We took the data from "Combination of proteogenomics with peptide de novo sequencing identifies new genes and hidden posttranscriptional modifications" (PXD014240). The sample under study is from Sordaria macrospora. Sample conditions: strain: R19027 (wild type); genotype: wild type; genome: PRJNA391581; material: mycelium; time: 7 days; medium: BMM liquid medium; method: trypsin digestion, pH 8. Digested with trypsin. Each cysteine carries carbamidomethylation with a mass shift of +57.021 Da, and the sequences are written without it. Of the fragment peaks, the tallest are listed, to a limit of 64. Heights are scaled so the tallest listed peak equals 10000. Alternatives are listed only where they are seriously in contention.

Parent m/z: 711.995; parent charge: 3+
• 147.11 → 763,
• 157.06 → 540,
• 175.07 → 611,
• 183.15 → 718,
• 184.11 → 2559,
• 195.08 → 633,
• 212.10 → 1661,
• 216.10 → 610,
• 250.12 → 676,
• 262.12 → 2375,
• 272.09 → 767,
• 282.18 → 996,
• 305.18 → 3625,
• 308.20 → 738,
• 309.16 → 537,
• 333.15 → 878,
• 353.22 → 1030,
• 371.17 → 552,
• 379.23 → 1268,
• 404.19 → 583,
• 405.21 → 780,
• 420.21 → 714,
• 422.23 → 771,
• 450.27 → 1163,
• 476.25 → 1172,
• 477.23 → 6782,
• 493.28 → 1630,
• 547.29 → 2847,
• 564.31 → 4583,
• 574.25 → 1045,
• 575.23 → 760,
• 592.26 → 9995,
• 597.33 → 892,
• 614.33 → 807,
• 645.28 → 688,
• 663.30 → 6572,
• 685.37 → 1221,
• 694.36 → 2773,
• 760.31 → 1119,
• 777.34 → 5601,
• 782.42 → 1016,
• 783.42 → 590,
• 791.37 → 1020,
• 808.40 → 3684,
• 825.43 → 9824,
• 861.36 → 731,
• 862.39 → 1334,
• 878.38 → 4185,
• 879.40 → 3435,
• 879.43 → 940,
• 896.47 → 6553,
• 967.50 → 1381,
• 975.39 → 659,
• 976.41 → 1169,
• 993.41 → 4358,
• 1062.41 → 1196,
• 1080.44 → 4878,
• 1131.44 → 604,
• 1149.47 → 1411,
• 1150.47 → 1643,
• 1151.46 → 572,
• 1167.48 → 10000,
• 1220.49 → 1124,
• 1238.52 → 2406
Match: NPPLAAFNAASSDTNAN(+0.98)GDGTK - very strong, 99%
Elemental formula: C88H136N26O36; Monoisotopic mass: 2132.9611 Da; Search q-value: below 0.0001; From protein: BTB domain-containing protein (SMACR_07310, A0A8S8ZHR1); Taxon: Sordaria macrospora
Labelled peaks: y_1+ at 147.11 | internal-SS-H2O at 157.06 | internal-SS at 175.07 | a_2+ at 184.11 | b_2-NH3+ at 195.08 | b_2+ at 212.10 | internal-TN at 216.10 | internal-FN at 262.12 | internal-PLA at 282.18 | y_3+ at 305.18 | internal-PPL at 308.20 | b_3+ at 309.16 | internal-AFN at 333.15 | internal-PLAA at 353.22 | internal-PPLA at 379.23 | y_4+ at 420.21 | internal-PPLAA at 450.27 | b_5-NH3+ at 476.25 | y_5+ at 477.23 | b_5+ at 493.28 | b_6-NH3+ at 547.29 | b_6+ at 564.31 | y_6-H2O+ at 574.25 | y_6-NH3+ at 575.23 | y_6+ at 592.26 | internal-PLAAFN at 614.33 | y_7-H2O+ at 645.28 | y_7+ at 663.30 | b_7-NH3+ at 694.36 | y_8-NH3+ at 760.31 | y_8+ at 777.34 | b_8-NH3+ at 808.40 | b_8+ at 825.43 | y_9-NH3+ at 861.36 | y_9+ at 878.38 | b_9-NH3+ at 879.43 | b_9+ at 896.47 | b_10+ at 967.50 | y_10-H2O+ at 975.39 | y_10+ at 993.41 | y_11+ at 1080.44 | y_12-H2O+ at 1149.47 | y_12-H2O+ isotope at 1150.47 | y_12+ at 1167.48 | y_13-H2O+ at 1220.49 | y_13+ at 1238.52